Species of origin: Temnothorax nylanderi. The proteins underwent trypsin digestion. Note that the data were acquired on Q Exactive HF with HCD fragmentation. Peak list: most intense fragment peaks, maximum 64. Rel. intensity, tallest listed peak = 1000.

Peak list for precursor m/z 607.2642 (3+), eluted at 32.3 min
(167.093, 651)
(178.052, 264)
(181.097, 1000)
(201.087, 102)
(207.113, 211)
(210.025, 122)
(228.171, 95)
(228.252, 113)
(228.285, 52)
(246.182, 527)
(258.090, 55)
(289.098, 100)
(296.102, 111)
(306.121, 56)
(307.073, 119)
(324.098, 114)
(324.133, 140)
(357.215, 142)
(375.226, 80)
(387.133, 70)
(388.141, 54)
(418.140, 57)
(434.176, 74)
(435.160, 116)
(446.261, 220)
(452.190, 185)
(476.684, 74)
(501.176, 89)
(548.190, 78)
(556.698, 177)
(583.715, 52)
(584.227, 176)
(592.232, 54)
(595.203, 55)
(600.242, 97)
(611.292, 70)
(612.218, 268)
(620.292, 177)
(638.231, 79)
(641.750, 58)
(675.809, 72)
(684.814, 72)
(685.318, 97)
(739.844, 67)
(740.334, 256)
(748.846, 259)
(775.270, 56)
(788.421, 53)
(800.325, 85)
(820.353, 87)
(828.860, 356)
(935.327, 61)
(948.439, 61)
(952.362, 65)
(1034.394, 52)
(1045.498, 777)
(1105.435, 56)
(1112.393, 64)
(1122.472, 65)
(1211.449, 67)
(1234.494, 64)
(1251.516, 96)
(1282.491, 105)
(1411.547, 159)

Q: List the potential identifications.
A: YC[Carbamidomethyl]QEH[Carbamidomethyl]PC[Carbamidomethyl]ENVAEVK (90%)

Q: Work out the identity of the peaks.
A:
- 1045.50: y(9)+
- 246.18: y(2)+
- 828.86: y(13)++
- 612.22: int(C[Carbamidomethyl]QEH[Carbamidomethyl])
- 748.85: y(12)++
- 740.33: y(12)-NH3++
- 446.26: y(4)+
- 452.19: int(QEH[Carbamidomethyl])
- 620.29: y(10)++
- 357.22: y(3)-H2O+
- 324.10: b(2)+
- 296.10: a(2)+
- 600.24: int(PC[Carbamidomethyl]ENV)
- 685.32: y(11)++ iso1
- 228.17: y(2)-H2O+
- 501.18: int(PC[Carbamidomethyl]EN)
- 820.35: y(13)-NH3++
- 375.23: y(3)+
- 638.23: b(9)++
- 434.18: int(QEH[Carbamidomethyl]-H2O)
- 675.81: y(11)-H2O++
- 684.81: y(11)++
- 611.29: y(10)-H2O++
- 387.13: int(PC[Carbamidomethyl]E)
- 739.84: y(12)-H2O++
- 948.44: y(8)+
- 418.14: int(C[Carbamidomethyl]QE)
- 775.27: b(5)+
- 388.14: b(5)++
- 788.42: y(7)+

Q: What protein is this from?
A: Apolipophorins (LOC112453878, A0A6J1PMU0, Temnothorax curvispinosus), residues 428 to 441; the same sequence is also encoded elsewhere (other genes: 1).

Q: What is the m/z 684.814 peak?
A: Identity of m/z 684.814: y(11)++ - the last 11 residues (EHPCENVAEVK), charge 2+.

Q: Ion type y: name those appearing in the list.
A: y2, y3, y4, y7, y8, y9, y10, y11, y12 and y13.